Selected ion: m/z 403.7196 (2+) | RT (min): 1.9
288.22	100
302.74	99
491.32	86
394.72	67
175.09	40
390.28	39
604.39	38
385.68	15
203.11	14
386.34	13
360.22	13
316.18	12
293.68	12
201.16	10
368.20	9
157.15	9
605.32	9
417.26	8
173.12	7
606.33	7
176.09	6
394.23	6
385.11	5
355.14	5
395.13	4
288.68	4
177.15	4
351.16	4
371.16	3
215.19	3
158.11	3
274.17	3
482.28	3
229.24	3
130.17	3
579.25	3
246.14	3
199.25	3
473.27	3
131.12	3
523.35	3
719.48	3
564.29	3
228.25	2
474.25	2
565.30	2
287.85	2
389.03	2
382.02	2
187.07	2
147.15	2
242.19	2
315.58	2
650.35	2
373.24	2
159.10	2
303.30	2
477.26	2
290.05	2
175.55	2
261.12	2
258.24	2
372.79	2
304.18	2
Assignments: 157.15 y1-H2O; 175.09 y1 or a2; 203.11 b2; 288.22 a3; 293.68 y5-H2O^2; 302.74 y5^2; 303.30 y2; 316.18 b3; 360.22 y6^2; 373.24 y3-NH3; 390.28 y3; 394.72 prec-H2O^2; 417.26 b4; 473.27 y4-H2O; 491.32 y4; 604.39 y5; 605.32 y5 13C; 719.48 y6
Best match: SDLTSKR
Chance of being right: 0.99
Close rivals: none in contention
Formula: C32H59N11O13
Precursor mass error: -5.9 ppm
Neutral mass: 805.425 Da
Stretches of unproven order: K6-R7

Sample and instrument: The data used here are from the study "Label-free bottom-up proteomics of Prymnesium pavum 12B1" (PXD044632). Taxon: Prymnesium parvum. Lyophilized cells lysed in urea/SDS buffer, sonicated, reduced (DTT), alkylated (IAA), trypsin digested; nanoLC C18 (150 mm) 183-min gradient, Orbitrap Fusion positive mode, data-dependent HCD with ion-trap MS2. Sample conditions: strain: 12B1; material: lyophilized cell pellet; extract: tryptic peptides (urea/SDS lysate). Proteolytic enzyme: trypsin. Mass spectrometer Orbitrap Fusion, fragmentation CID. Expect fragment mass errors of up to 0.5 m/z.